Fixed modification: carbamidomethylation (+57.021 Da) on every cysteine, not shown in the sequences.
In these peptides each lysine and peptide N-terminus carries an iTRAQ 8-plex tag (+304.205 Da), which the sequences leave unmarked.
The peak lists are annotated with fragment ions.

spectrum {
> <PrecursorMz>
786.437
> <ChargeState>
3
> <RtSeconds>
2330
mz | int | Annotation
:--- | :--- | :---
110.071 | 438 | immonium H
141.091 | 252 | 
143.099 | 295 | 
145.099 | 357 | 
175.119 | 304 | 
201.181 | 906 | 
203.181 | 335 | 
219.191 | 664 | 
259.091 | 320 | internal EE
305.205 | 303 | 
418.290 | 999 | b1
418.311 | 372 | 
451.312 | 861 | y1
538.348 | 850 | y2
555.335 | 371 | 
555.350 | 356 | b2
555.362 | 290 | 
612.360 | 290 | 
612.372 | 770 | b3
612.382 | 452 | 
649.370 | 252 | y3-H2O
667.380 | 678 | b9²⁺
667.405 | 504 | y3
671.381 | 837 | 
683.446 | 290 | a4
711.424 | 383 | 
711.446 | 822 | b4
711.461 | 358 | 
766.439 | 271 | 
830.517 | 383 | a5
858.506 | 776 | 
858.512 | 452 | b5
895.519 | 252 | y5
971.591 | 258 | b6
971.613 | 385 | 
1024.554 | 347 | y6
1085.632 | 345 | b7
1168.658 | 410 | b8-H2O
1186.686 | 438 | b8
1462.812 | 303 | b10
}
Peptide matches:
- LHGVFLNTFEEVESK (very strong, 99%)
Formula: C94[13C]14H169N25[15N]2O31
Monoisotopic mass: 2356.2888 Da
Intensity explained: 56%
Cleavages seen: 13 of 14
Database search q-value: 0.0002
Stretches of unproven order: E11-V12

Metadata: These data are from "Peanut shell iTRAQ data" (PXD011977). Origin (species): Arachis hypogaea. Conditions of this sample: run type: fraction series; material: shell; extract: high-pH reversed-phase peptide fraction; itraq channels: mixed treatment conditions. The peptides come from proteins digested with trypsin. Note that the instrument was TripleTOF 5600.